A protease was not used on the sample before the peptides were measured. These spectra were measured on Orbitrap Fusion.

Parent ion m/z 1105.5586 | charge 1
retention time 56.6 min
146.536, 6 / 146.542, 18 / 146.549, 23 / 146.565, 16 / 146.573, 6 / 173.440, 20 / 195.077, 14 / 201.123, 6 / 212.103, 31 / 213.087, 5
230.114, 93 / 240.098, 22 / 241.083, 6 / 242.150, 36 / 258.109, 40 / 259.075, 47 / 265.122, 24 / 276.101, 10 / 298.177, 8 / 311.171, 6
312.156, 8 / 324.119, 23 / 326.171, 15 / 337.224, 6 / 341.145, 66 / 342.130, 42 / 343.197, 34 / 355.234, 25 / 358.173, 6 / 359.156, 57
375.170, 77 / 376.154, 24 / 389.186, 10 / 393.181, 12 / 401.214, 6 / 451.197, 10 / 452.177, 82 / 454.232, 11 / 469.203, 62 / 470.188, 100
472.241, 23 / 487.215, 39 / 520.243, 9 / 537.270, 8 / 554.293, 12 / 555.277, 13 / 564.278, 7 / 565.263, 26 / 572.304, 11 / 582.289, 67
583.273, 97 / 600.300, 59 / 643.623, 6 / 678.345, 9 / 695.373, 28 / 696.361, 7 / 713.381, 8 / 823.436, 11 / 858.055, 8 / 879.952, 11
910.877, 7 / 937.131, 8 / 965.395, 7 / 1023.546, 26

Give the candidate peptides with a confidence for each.
QETQLIQM(ox)V (confident, 99%)

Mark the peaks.
y2-CH4SO 201.12, a2 230.11, int(QL) 242.15, b2 258.11, y2 265.12, int(QM(ox)) 276.10, int(TQL) 343.20, int(QLI) 355.23, b3 359.16, y3-H2O 375.17, int(IQM(ox)) 389.19, y3 393.18, b4-H2O 469.20, b4-NH3 470.19, int(ETQL) 472.24, b4 487.22, a5 572.30, b5-H2O 582.29, b5-NH3 583.27, b5 600.30, b6-H2O 695.37, b6-NH3 696.36, b6 713.38, b7-H2O 823.44

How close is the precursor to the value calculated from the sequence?
Computed m/z 1105.5558, giving +2.5 ppm error.